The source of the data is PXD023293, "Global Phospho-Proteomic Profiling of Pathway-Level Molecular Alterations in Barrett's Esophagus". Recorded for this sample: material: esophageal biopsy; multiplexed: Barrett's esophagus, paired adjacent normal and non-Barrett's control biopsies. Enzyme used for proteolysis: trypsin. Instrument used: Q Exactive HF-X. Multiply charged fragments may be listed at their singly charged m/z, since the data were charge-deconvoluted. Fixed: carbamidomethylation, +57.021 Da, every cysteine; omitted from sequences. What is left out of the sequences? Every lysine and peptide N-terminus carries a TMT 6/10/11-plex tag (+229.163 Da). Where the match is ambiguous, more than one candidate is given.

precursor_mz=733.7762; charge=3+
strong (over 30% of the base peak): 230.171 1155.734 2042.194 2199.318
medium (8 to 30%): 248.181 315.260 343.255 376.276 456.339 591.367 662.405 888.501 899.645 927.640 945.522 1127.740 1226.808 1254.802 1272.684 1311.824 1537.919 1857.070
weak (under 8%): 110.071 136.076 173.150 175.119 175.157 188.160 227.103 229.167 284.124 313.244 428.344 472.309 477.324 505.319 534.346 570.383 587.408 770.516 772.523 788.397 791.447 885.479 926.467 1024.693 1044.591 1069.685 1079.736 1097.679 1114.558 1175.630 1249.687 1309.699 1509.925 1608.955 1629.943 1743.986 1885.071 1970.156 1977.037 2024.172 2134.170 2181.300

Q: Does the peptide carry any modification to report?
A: The answer is no.

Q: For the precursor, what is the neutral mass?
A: First m/z − 1.00728, then × 3: 2198.307 Da.

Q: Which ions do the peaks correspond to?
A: [(227.103, "int(PE)"), (230.171, "cleaved tag"), (284.124, "int(GPE)"), (315.260, "a1"), (343.255, "b1"), (376.276, "y1"), (428.344, "a2"), (456.339, "b2"), (472.309, "int(NK)"), (477.324, "y2"), (534.346, "y3"), (570.383, "b3"), (591.367, "y4"), (662.405, "y5"), (791.447, "y6"), (888.501, "y7"), (899.645, "a4"), (927.640, "b4"), (945.522, "y8"), (1024.693, "b5"), (1044.591, "y9"), (1127.740, "a6"), (1155.734, "b6"), (1175.630, "y10"), (1226.808, "a7"), (1254.802, "b7"), (1272.684, "y11"), (1311.824, "b8"), (1509.925, "a10"), (1537.919, "b10"), (1608.955, "b11"), (1629.943, "y12"), (1743.986, "y13"), (1857.070, "y14"), (2199.318, "precursor")]

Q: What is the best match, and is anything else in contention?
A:
  LINKPMVGPEAGGTK: confident

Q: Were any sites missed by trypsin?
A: No, none.

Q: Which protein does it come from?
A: STE20-like serine/threonine-protein kinase (SLK, Q9H2G2), residues 584 to 598.